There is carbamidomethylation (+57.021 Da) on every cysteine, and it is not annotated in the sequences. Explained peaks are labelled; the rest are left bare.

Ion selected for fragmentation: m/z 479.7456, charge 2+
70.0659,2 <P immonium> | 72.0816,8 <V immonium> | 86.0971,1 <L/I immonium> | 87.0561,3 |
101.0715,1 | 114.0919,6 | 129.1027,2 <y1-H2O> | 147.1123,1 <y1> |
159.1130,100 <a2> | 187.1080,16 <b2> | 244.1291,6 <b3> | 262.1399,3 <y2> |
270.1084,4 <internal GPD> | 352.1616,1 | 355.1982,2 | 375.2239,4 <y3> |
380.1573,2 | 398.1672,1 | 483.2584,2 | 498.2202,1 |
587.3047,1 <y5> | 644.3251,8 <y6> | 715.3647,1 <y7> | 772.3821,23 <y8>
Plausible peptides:
- SVGAGPDLDK (99%)
Calculated monoisotopic mass: 957.4767 Da | Precursor error: -0.1 ppm | Bonds covered: 7 of 9 | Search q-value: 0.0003 | Measured neutral mass: 957.477 Da

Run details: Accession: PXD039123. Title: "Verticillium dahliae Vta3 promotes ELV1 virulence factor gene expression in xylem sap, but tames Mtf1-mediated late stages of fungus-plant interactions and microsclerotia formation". Organism: Verticillium dahliae JR2. The sample: strain: JR2; material: mycelium; medium: potato dextrose medium; time: 5 days growth; extract: GFP-Trap pull-down eluate. Peptides were generated by digestion with trypsin. Instrument: Q Exactive HF. The software merged each recognised isotope cluster into one peak at charge 1.